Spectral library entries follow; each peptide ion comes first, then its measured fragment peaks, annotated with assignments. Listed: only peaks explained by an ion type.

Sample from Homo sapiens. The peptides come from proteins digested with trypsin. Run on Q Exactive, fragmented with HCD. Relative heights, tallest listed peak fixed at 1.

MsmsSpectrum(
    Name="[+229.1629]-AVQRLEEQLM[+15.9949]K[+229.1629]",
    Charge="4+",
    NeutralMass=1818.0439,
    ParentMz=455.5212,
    mz_values=np.array([230.170,273.211,301.207,342.721,376.275,399.262,400.276,439.518,439.769,459.312,463.784,528.305,572.396,583.821,592.334,667.408,780.492]),
    intensity_values=np.array([1.000,0.037,0.172,0.128,0.156,0.073,0.149,0.105,0.127,0.286,0.439,0.643,0.038,0.043,0.411,0.045,0.067]),
    label=["cleaved tag","a1","b1","b4++","y1","b5++","b2","p-CH4SO++++","p-CH4SO++++ isotope","y2-CH4SO","b6++","b7++","y3-CH4SO","b8-NH3++","b8++","b4-NH3","b5-NH3"]
)
Match probability: 90%

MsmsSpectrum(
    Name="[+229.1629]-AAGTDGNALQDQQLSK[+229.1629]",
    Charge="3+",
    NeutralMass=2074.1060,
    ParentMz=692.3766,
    mz_values=np.array([230.170,242.150,244.092,301.207,372.245,376.276,429.265,463.307,530.312,576.391,645.339,687.424,702.362,704.450,788.410,816.403,832.504,859.445,887.443,947.534,972.524,1000.525]),
    intensity_values=np.array([0.727,0.060,0.104,0.099,0.109,0.541,0.069,1.000,0.088,0.587,0.414,0.071,0.191,0.117,0.179,0.647,0.079,0.246,0.752,0.093,0.069,0.109]),
    label=["cleaved tag","internal-LQ","internal-QD","b1","b2","y1","b3","y2","b4","y3","b5","y4-NH3","b6","y4","a7","b7","y5","a8","b8","y6","a9","b9"]
)
Match probability: 99%

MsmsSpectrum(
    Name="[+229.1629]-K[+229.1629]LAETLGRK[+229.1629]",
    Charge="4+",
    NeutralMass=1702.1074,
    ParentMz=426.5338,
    mz_values=np.array([230.170,294.218,350.760,376.276,386.278,402.270,450.800,492.319,501.323,502.306,558.849,572.372]),
    intensity_values=np.array([1.000,0.072,0.104,0.417,0.170,0.119,0.291,0.093,0.141,0.054,0.093,0.224]),
    label=["cleaved tag","b1++","b2++","y1","b3++","y5++","b4++","b5-H2O++","b5++","y7++","y8++","y3-NH3"]
)
Match probability: 99%